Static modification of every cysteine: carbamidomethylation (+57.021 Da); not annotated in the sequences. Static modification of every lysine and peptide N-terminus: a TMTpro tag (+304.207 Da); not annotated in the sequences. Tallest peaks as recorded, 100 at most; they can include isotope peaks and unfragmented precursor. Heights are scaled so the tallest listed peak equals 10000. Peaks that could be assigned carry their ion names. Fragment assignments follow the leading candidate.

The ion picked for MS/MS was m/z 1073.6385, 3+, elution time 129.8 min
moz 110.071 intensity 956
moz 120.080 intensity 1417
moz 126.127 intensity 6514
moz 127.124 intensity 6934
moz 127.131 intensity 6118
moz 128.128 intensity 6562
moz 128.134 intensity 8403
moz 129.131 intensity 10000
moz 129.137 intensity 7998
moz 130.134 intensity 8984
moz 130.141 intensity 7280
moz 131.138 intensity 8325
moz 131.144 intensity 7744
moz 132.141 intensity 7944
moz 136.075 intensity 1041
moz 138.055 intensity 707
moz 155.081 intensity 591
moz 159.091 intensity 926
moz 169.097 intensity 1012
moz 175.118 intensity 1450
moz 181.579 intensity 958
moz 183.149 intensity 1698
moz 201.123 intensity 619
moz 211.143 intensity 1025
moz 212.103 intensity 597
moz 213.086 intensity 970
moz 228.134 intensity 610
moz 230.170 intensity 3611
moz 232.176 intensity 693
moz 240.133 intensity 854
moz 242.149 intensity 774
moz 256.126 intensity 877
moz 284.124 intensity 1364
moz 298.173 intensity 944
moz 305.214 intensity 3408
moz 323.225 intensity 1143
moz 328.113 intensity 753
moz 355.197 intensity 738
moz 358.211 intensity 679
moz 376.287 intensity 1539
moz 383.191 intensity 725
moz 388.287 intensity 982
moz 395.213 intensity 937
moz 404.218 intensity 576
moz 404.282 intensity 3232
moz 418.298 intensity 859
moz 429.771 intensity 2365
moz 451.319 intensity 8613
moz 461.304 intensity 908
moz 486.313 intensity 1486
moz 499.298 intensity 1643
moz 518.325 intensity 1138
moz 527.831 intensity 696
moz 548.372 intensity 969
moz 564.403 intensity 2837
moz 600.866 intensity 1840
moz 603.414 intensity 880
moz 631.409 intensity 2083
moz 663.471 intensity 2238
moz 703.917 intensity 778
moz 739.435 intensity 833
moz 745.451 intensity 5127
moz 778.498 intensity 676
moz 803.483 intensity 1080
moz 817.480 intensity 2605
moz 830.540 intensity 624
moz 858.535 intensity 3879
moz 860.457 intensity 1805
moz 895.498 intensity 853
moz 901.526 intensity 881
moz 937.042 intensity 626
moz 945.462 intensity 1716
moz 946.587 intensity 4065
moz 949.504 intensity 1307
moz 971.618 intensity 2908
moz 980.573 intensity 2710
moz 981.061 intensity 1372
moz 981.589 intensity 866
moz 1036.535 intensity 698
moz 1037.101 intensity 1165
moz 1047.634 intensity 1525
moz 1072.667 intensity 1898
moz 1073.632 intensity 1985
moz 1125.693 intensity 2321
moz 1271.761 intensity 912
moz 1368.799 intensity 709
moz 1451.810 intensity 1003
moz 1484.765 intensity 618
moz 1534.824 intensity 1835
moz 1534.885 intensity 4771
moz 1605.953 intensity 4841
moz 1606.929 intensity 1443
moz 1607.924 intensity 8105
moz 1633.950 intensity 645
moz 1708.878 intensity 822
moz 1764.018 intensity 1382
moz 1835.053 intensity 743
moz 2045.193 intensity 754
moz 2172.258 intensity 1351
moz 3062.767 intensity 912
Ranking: unidentified
Measured neutral mass: 3217.894 Da

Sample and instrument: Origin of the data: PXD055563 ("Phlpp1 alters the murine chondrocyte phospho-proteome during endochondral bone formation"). Biological source: Mus musculus. Conditions of this sample: material: chondrocytes; extract: total protein (unenriched); fraction: 12. Proteins were cut into peptides with trypsin. Data acquired on Orbitrap Fusion Lumos.